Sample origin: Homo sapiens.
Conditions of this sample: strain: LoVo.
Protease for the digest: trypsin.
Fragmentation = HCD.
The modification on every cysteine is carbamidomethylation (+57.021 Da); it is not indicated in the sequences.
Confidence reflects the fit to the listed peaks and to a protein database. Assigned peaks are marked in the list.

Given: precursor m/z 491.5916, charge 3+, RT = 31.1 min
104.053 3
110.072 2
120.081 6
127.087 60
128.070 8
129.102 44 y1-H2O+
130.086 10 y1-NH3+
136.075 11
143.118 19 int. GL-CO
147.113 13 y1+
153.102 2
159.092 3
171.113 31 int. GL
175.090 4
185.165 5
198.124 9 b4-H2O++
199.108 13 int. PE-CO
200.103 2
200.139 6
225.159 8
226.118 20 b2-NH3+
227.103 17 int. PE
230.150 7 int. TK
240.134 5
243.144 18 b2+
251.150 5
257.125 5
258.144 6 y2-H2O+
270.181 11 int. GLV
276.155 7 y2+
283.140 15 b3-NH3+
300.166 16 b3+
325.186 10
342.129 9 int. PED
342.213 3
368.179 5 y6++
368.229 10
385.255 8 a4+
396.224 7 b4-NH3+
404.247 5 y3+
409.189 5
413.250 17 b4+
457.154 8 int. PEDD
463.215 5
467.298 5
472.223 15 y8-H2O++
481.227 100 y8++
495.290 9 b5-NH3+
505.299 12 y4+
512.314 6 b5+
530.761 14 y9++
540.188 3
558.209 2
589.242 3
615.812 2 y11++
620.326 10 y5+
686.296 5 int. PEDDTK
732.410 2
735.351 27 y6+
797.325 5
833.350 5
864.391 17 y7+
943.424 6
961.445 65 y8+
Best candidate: [+43.0058]-AKGLVPEDDTKEK (0.99)
Elemental formula: C62H105N17O24
Calculated monoisotopic mass: 1471.7518 Da
Error: +0.8 ppm
Share of listed intensity explained: 75%